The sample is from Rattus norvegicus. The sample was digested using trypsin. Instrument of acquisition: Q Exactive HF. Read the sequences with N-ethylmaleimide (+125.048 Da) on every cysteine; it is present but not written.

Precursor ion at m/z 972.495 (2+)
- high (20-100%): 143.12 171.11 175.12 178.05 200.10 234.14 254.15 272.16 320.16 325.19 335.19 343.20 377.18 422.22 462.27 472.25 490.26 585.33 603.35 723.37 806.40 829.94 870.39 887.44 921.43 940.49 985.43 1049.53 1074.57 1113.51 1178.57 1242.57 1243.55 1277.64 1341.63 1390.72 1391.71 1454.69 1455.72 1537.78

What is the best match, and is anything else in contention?
GITAFIVEKDM(+15.99)PGFSTSK [almost certain]

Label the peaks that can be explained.
143.12 is a2+, 171.11 is b2+, 234.14 is y2+, 254.15 is b3-H2O+, 272.16 is b3+, 320.16 is int. TAF, 325.19 is b4-H2O+, 335.19 is y3+, 343.20 is b4+, 422.22 is y4+, 462.27 is a5+, 472.25 is b5-H2O+, 490.26 is b5+, 585.33 is b6-H2O+, 603.35 is b6+, 723.37 is y7+, 806.40 is y8-CH4SO+, 870.39 is y8+, 887.44 is y16++, 921.43 is y9-CH4SO+, 940.49 is p-CH4SO++, 985.43 is y9+, 1049.53 is y10-CH4SO+, 1074.57 is b10+, 1113.51 is y10+, 1178.57 is y11-CH4SO+, 1242.57 is y11+, 1277.64 is y12-CH4SO+, 1341.63 is y12+, 1390.72 is y13-CH4SO+, 1537.78 is y14-CH4SO+

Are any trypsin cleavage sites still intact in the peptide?
The count is 1, after K9.

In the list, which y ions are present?
y2, y3, y4, y7, y8, y9, y10, y11, y12 and y16.